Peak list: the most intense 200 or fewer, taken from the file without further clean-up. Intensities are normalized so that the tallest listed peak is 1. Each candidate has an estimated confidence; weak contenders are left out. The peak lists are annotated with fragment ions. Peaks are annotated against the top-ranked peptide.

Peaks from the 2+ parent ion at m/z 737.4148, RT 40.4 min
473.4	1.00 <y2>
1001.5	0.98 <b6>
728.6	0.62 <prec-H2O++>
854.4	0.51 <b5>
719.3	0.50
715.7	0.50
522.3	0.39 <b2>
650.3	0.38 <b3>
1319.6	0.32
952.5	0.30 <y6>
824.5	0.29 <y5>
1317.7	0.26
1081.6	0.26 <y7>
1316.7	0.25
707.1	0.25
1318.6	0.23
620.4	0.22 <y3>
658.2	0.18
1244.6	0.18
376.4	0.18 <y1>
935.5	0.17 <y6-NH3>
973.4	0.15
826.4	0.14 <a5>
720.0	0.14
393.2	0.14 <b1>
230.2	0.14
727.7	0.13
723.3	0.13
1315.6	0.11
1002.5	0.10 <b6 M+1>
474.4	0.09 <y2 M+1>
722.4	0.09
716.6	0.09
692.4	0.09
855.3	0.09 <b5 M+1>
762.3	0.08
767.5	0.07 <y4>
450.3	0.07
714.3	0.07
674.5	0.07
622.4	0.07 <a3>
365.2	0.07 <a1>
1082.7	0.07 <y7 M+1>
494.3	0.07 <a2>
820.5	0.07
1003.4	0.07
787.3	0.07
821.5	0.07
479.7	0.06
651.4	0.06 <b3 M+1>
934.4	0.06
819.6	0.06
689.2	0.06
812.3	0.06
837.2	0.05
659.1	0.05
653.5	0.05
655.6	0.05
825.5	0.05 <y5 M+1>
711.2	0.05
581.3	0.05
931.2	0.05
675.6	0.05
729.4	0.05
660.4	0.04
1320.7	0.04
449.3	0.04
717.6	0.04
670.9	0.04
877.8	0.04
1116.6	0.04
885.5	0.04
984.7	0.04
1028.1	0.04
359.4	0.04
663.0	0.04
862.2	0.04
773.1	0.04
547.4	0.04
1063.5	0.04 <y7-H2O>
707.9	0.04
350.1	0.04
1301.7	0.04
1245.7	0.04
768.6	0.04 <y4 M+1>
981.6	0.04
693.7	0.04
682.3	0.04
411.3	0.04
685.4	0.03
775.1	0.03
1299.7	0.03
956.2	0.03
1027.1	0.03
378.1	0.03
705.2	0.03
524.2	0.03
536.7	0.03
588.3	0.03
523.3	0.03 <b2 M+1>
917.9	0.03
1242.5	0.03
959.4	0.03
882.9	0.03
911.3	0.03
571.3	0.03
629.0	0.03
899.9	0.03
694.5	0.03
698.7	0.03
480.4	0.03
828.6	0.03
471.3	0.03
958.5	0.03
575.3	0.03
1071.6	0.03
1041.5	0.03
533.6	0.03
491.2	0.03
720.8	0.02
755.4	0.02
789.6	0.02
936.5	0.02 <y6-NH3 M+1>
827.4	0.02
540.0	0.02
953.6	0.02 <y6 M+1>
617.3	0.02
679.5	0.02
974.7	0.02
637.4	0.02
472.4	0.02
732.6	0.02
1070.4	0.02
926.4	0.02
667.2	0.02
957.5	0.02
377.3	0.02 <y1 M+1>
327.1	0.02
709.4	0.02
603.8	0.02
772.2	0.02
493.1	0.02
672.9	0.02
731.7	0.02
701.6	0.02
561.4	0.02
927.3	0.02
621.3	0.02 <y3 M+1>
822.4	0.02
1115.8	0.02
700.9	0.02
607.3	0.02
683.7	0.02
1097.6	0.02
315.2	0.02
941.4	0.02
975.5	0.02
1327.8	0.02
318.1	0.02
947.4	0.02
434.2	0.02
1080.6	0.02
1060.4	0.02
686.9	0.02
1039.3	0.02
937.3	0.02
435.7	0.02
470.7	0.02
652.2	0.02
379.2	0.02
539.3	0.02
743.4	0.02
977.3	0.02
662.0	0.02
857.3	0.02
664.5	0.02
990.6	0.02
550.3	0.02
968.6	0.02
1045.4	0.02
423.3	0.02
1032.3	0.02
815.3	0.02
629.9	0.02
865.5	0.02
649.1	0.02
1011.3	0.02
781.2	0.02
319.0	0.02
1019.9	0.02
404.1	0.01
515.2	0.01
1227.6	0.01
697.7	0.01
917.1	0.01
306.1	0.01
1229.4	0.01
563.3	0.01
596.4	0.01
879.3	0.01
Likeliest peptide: [TMT6plex]-YEQGFFPK[TMT6plex] - secure
Calculated monoisotopic mass: 1472.8069 Da
Error: +5.5 ppm
Matched intensity: 44%
Backbone bonds with an ion: 7 of 7
Source protein: DENN domain-containing protein 5B (Dennd5b, A2RSQ0)
Location: 650-657
Protein's organism: Mus musculus
Precursor neutral mass: 1472.815 Da
Stretches of unproven order: none

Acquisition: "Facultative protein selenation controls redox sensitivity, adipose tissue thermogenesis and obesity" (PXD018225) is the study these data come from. Organism of origin: Mus musculus. Protease used: trypsin. Fragment spectra were generated by CID and measured on LTQ Orbitrap Velos. Low-resolution MS/MS; allow 0.5 m/z on fragment masses.